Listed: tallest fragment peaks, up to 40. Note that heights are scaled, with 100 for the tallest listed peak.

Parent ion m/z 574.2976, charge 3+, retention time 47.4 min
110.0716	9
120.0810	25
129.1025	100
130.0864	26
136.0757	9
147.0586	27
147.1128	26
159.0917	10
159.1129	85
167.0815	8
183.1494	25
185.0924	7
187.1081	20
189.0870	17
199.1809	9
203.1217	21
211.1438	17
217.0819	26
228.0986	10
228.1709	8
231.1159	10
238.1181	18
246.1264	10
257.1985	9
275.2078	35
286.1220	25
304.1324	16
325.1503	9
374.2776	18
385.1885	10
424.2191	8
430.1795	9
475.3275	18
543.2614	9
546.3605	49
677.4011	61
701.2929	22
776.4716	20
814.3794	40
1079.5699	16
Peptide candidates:
1. LPSAC[Propionamide]VGDMVMATVKK 70%
2. none of these 30%
Interpreted peaks:
  129.1025 y1-H2O
  130.0864 y1-NH3
  147.1128 y1
  183.1494 a2
  211.1438 b2
  257.1985 y2-H2O
  275.2078 y2
  286.1220 internal MAT-H2O
  304.1324 internal MAT
  374.2776 y3
  430.1795 internal PSAC[Propionamide]
  475.3275 y4
  543.2614 b5
  546.3605 y5
  677.4011 y6
  776.4716 y7
  814.3794 b8
  1079.5699 y10

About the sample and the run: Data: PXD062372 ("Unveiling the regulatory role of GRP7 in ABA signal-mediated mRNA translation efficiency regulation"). organism=Arabidopsis thaliana. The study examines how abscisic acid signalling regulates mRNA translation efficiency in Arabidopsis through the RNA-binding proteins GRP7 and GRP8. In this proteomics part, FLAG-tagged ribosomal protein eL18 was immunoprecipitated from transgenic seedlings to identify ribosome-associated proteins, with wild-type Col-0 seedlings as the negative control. Sample details: material: seedlings, 3 days old; strain: Col-0; genotype: pACTIN2::FLAG-eL18y transgenic; extract: anti-FLAG immunoprecipitate; method: in-gel digest, nanoLC-MS/MS Q Exactive. Protein digestion was performed with trypsin. Fragmented using HCD.